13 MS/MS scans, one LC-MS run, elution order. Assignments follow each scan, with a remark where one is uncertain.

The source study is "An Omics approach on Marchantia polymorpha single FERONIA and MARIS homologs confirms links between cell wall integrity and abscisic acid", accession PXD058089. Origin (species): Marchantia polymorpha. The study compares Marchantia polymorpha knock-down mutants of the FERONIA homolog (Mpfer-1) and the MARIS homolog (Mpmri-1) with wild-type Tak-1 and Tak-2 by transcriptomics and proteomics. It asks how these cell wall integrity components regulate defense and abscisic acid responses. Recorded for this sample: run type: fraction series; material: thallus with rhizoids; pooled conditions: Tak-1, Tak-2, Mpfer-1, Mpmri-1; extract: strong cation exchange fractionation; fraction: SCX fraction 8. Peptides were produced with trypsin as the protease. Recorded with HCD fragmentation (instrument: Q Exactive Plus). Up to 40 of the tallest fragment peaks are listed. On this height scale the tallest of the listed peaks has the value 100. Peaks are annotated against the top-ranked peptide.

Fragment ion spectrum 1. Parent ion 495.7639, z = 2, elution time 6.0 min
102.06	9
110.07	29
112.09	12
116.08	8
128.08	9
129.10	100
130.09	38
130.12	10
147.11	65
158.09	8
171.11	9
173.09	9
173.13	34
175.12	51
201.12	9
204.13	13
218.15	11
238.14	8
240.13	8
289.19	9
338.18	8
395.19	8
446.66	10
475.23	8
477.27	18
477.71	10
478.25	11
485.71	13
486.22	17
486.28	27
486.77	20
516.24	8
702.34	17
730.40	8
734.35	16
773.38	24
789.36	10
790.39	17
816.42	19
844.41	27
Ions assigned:
129.10 y1-18
147.11 y1
130.09 y1-17
173.13 a2
844.41 b8
773.38 b7
816.42 a8
702.34 b6
790.39 y7
112.09 imm R-17
218.15 y2
201.12 b2
289.19 y3
102.06 imm E
Candidate: SISREEAAK (confidence 75%)

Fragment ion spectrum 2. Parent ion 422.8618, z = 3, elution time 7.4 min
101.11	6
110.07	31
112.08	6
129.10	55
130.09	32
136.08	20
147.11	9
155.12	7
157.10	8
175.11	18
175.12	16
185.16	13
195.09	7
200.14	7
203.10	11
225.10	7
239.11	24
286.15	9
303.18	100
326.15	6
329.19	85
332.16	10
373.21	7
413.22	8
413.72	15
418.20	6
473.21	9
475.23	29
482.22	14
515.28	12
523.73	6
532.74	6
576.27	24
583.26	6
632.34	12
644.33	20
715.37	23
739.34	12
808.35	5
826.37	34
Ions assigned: no ion series assigned
Candidate: unknown

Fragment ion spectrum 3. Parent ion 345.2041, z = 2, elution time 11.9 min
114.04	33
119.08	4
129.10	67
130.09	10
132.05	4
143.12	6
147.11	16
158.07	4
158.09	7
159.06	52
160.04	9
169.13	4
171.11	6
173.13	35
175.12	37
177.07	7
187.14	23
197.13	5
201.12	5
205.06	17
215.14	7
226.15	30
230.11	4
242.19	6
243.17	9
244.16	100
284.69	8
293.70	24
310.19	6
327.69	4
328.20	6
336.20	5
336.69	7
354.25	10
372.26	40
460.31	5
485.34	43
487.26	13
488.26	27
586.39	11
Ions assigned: no ion series assigned
Candidate: not identified

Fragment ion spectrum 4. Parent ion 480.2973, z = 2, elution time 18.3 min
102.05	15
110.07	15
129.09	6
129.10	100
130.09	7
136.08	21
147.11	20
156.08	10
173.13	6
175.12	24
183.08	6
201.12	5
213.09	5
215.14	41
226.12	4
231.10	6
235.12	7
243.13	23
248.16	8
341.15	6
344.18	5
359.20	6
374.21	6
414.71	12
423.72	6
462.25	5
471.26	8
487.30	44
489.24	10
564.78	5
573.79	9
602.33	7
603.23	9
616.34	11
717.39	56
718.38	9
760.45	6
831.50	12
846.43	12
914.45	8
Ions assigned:
129.10 y1-18
147.11 y1
831.50 y8
248.16 y2
130.09 y1-17
760.45 y7
Candidate: KAQASLLTK (confidence 80%)

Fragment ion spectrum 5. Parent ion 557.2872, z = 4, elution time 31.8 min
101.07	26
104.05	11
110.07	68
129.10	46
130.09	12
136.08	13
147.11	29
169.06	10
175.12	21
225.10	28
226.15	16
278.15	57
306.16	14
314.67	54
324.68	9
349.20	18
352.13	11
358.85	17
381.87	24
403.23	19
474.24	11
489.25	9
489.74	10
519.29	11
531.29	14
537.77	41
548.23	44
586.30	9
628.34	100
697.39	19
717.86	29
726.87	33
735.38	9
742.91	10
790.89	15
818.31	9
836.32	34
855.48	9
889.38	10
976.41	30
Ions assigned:
628.34 y5
314.67 y5^2+
537.77 b11-18^2+
726.87 b15-18^2+
101.07 imm Q
175.12 y1
403.23 y3
790.89 b16-18^2+
531.29 y4
306.16 y5-17^2+
742.91 y13^2+
489.74 b10-18^2+ iso1
169.06 b2-18
489.25 b10-18^2+
586.30 b12-18^2+
855.48 y15^2+
Candidate: EGGSGEPKPRPPPPSQPQVER (confidence 90%)
Formula: C95H152N30O32 | Share of listed intensity explained: 41% | Taxon: Marchantia polymorpha | Order not shown by the fragments: E1-E6, P7-K8, P9-Q16, V19-E20

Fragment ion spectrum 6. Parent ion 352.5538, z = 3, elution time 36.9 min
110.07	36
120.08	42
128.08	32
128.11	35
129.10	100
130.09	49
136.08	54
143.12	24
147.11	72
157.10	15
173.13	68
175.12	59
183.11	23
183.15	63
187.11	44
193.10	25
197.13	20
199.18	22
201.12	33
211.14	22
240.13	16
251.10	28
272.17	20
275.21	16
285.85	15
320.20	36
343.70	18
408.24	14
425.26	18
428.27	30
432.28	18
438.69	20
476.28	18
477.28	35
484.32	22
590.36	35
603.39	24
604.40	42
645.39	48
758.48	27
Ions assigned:
129.10 y1-18
147.11 y1
173.13 a2
130.09 y1-17
645.39 y6
201.12 b2
428.27 y8^2+
758.48 y7
183.11 b2-18
275.21 y2
285.85 y8^3+
Candidate: VTPLAAVEKK (confidence 90%)
Formula: C48H86N12O14 | Share of listed intensity explained: 36% | Order not shown by the fragments: V1-T2, A5-E8

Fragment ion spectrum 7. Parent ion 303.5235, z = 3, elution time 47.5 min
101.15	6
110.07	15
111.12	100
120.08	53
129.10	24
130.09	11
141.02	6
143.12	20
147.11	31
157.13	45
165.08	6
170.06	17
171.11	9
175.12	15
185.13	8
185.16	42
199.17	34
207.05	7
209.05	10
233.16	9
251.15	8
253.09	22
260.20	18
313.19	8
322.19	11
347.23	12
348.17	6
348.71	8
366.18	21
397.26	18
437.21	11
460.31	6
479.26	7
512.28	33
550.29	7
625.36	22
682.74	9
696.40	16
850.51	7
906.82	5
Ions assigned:
185.16 a2
512.28 y4
147.11 y1
129.10 y1-18
625.36 y5
366.18 int. LDH
397.26 y3
260.20 y2
696.40 y6
110.07 imm H
437.21 int. ALDH
130.09 y1-17
313.19 y5^2+
348.71 y6^2+
479.26 int. LDHL
Candidate: LVALDHLK (confidence 99%)
Formula: C42H73N11O11 | Share of listed intensity explained: 39% | Order not shown by the fragments: L1-V2

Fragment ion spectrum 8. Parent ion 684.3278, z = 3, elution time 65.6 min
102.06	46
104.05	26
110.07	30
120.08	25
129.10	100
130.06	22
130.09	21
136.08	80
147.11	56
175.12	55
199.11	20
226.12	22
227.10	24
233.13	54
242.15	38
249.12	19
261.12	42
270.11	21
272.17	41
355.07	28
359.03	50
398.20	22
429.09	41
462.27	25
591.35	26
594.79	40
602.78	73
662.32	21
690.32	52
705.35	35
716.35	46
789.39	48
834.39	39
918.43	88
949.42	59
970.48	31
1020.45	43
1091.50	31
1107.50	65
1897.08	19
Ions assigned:
918.43 b8
949.42 y8
175.12 y1
690.32 b6
789.39 b7
102.06 imm E
1020.45 y9
834.39 y7
705.35 y6
104.05 imm M
462.27 y4
662.32 a6
Candidate: VRDSTMVELADENESLSR (confidence 99%)
Formula: C82H139N25O34S | Share of listed intensity explained: 33% | Taxon: Marchantia polymorpha | Order not shown by the fragments: V1-M6, N13-E14, S15-S17

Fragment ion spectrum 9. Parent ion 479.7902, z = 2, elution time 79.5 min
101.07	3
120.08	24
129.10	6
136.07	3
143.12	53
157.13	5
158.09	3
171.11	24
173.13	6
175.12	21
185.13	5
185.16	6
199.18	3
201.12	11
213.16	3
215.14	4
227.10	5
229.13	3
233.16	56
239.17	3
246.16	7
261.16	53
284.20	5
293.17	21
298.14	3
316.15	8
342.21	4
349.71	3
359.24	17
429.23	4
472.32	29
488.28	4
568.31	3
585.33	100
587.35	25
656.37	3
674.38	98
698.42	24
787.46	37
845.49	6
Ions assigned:
585.33 y5
233.16 a2
261.16 b2
120.08 imm F
698.42 y6
175.12 y1
293.17 y5^2+
359.24 y3
246.16 y2
845.49 y7
185.13 int. IA
227.10 int. PE
157.13 int. IA-28
342.21 y3-17
488.28 y4
568.31 y5-17
349.71 y6^2+
158.09 y1-17
229.13 y2-17
Candidate: LFIPEIAR (confidence 99%)
Formula: C46H75N11O11 | Share of listed intensity explained: 52% | Taxon: Marchantia polymorpha | Order not shown by the fragments: none

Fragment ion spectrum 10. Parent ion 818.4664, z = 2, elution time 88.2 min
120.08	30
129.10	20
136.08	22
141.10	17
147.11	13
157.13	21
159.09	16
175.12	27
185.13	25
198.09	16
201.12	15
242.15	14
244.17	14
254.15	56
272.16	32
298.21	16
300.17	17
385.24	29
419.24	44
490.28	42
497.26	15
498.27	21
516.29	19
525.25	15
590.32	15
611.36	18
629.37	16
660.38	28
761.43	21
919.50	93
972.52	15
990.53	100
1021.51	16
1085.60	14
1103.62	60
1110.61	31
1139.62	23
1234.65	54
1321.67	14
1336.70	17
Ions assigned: no ion series assigned
Candidate: no peptide assigned

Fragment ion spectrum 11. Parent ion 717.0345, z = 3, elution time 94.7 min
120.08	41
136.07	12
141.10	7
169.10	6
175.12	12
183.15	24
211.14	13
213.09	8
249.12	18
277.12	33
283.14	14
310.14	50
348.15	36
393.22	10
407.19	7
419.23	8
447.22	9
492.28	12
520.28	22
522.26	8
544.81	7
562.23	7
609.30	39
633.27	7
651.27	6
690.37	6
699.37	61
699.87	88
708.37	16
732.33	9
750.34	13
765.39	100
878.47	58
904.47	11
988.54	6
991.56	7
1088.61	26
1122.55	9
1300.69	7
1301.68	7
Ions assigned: no ion series assigned
Candidate: unknown

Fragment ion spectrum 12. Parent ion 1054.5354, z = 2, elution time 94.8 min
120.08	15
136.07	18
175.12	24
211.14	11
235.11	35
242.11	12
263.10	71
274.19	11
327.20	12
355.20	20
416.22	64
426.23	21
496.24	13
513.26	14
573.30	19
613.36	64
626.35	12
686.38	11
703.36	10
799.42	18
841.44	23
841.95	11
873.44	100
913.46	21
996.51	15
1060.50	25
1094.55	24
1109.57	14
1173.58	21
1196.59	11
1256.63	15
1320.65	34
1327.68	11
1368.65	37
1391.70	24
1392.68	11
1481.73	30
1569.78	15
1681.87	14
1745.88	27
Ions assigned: no ion series assigned
Candidate: unassigned

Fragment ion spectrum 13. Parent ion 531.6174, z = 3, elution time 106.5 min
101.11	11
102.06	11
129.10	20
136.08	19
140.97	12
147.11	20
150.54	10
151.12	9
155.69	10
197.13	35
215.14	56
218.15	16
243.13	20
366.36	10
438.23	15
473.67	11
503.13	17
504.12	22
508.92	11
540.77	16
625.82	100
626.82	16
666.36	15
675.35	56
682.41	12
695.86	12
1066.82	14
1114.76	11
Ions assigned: no ion series assigned
Candidate: no confident match